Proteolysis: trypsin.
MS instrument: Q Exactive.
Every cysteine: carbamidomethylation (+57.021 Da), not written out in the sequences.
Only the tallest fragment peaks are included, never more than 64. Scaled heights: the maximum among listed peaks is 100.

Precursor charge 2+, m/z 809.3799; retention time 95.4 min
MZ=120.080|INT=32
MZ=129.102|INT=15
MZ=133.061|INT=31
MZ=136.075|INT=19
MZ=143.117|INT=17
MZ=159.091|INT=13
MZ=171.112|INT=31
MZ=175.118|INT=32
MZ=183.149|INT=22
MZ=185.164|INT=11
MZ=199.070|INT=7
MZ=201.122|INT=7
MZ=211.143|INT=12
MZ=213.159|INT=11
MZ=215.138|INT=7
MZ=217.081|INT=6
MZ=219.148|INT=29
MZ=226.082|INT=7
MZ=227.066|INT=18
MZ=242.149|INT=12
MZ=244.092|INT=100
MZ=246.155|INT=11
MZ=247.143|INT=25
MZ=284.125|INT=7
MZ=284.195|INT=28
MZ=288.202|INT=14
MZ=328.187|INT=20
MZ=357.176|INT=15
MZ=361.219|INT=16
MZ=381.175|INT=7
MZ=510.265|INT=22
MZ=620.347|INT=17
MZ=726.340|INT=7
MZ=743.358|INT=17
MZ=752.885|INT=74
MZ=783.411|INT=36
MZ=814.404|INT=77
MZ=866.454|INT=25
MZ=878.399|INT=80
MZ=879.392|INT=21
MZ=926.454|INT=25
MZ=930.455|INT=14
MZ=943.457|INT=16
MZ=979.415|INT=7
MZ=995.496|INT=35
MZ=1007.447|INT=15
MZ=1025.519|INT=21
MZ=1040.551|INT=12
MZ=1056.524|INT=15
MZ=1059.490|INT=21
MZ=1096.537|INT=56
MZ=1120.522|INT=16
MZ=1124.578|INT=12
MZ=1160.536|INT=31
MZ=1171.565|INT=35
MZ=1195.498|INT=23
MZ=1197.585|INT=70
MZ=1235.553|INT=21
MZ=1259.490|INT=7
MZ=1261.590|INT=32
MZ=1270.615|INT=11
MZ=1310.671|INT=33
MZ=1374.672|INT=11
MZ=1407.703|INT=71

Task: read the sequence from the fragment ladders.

Precursor (2+) at m/z 809.3799: neutral mass 1616.745 Da.

y series read C-terminus first; origin at water plus a proton (19.018):
y1 175.118: +156.100 = R
y2 246.155: +71.037 = A
y ion 620.347: +374.192 = a gap, left open
y ion 783.411: +163.064 = Y
y ion 930.455: +147.044 = M(+15.99)
y ion 1059.490: +129.035 = E
y ion 1160.536: +101.046 = T
y ion 1261.590: +101.054 = T
y ion 1374.672: +113.082 = L/I
The last y ion falls 243.08 short of MH+, which corresponds to possibly D + Q, or E + N

b series, N-terminal residue first, counted from a proton (1.007):
b2 244.092: +243.085 = possibly D + Q, or E + N, or G + W
b3 357.176: +113.084 = L/I

Partial sequence: [243.085]LTTEM[Oxidation]Y[374.192]AR. I and L are not distinguished.

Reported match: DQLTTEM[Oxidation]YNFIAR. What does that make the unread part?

243.085 Da is DQ, whose residues add up to 243.086.
374.192 Da is NFI, whose residues add up to 374.195.
The peptide's calculated mass is 1616.750 Da.

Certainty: firm
Assigned peaks:
120.080: imm. F
136.075: imm. Y
175.118: y1
226.082: b2-H2O
227.066: b2-NH3
244.092: b2
246.155: y2
357.176: b3
620.347: y5
743.358: y12-NH3++
783.411: y6
866.454: y7-CH4SO
930.455: y7
995.496: y8-CH4SO
1059.490: y8
1096.537: y9-CH4SO
1160.536: y9
1197.585: y10-CH4SO
1261.590: y10
1310.671: y11-CH4SO
1374.672: y11